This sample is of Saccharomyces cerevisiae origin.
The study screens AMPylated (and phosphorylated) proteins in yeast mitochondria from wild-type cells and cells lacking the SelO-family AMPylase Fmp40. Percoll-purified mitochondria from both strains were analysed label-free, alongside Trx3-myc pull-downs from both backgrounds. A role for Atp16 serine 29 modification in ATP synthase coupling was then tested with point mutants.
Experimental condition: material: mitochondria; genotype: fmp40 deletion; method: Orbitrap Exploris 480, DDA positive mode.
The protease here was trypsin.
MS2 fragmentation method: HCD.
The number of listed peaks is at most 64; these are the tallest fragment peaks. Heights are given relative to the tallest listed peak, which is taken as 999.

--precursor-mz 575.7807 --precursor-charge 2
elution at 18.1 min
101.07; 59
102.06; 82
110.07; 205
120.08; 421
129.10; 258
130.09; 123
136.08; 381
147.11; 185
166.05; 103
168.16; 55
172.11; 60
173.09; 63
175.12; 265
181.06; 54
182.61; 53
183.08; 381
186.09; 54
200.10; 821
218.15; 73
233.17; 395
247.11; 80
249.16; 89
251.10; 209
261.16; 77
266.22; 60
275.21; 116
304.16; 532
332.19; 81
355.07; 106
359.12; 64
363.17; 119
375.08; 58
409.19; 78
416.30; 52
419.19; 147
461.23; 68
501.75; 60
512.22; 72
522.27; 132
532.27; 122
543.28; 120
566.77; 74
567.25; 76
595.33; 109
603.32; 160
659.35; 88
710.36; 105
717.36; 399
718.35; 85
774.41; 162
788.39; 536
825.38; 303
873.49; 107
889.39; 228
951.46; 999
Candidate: AQYANAIDER
ID confidence: 0.99
Lower-ranked matches: none
Modifications: none
Formula: C48H75N15O18
Monoisotopic mass: 1149.5415 Da
Precursor error: +4.7 ppm
Intensity explained: 51%
Bond coverage: 8 of 9
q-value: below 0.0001
Peaks accounted for:
- 951.46: y8
- 200.10: b2
- 788.39: y7
- 304.16: y2
- 717.36: y6
- 183.08: b2-NH3
- 136.08: imm Y
- 175.12: y1
- 603.32: y5
- 419.19: y3
- 532.27: y4
- 363.17: b3
- 102.06: imm E
- 172.11: a2
- 101.07: imm Q
- 186.09: AN internal